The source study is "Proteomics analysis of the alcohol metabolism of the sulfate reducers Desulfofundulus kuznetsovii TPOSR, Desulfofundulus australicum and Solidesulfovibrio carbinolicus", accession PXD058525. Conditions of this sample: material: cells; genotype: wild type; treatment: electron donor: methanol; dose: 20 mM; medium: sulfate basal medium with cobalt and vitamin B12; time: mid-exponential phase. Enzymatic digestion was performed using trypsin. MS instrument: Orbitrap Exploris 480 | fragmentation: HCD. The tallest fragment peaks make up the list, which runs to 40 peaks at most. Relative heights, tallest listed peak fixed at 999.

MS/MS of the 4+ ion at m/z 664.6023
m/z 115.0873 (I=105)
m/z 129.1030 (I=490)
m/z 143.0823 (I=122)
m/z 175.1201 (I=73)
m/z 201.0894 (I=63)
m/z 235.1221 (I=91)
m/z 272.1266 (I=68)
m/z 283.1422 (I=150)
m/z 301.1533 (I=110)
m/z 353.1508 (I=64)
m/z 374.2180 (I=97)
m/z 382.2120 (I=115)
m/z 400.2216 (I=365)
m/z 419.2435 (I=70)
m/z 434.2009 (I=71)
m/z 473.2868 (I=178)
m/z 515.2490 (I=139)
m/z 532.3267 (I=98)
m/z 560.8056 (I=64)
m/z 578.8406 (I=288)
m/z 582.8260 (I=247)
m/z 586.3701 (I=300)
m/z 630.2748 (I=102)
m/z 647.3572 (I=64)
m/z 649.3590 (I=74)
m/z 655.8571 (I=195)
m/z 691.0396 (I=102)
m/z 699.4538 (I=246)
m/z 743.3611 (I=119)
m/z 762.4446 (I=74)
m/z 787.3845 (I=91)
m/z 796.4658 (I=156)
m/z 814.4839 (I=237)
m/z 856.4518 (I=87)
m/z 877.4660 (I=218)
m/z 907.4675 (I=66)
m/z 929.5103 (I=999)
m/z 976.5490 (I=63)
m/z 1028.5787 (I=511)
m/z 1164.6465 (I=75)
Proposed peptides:
#1 AAEAELPGRGLPEAEPEAAPERVPAK [60%]
Observed mass: 2654.380 Da
Assigned peaks:
129.10 y1-18
582.83 y11^2
877.47 b9-18
796.47 y7
143.08 b2
115.09 a2
691.04 y20^3
1164.65 y11
272.13 b3
Apparently also in the isolation window: GDKVDDIIVQAR/2 at m/z 664.87, with y1 175.12, b3 301.15, y3 374.22, b4 400.22, y4 473.29, b5 515.25, y5 586.37, b6 630.27, y6 699.45, b7 743.36, y7 814.48, b8 856.45, y8 929.51, y9 1028.58